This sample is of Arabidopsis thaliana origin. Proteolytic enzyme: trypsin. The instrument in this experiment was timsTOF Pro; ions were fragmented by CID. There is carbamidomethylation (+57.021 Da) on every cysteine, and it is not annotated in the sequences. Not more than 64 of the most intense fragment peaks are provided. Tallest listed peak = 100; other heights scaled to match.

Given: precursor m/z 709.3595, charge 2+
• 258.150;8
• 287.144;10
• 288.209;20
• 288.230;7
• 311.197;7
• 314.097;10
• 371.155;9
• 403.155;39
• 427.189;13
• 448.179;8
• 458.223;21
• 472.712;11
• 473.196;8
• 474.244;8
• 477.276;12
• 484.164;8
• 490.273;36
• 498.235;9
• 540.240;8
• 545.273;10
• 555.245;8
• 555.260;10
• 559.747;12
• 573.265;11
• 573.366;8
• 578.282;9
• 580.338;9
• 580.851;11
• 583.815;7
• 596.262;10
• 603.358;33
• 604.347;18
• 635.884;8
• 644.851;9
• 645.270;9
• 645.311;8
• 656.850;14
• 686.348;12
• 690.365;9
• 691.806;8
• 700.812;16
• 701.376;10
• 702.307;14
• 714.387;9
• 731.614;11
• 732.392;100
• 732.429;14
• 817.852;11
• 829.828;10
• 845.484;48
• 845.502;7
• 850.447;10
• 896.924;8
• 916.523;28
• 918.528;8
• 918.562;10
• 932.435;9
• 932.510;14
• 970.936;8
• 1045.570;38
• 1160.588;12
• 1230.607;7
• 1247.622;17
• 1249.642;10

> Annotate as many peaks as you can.
* 288.209 = y2 +LR
* 490.273 = y4 +SD
* 603.358 = y5 +L
* 732.392 = y6 +E
* 845.484 = y7 +L
* 916.523 = y8 +A
* 1045.570 = y9 +E
* 1160.588 = y10 +D
* 1247.622 = y11 +S
* 258.150 = b3 +GIS
* 573.265 = b6 +DEA
* 686.348 = b7 +L
* 714.387 = y6-18
* 1230.607 = y11-17
* 555.245 = b6-18
* 403.155 = SDEA internal

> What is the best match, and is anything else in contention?
GISDEALELSDLR (99%)

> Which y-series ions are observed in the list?
y2, y4, y5, y6, y7, y8, y9, y10 and y11.

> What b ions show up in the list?
b3, b6 and b7.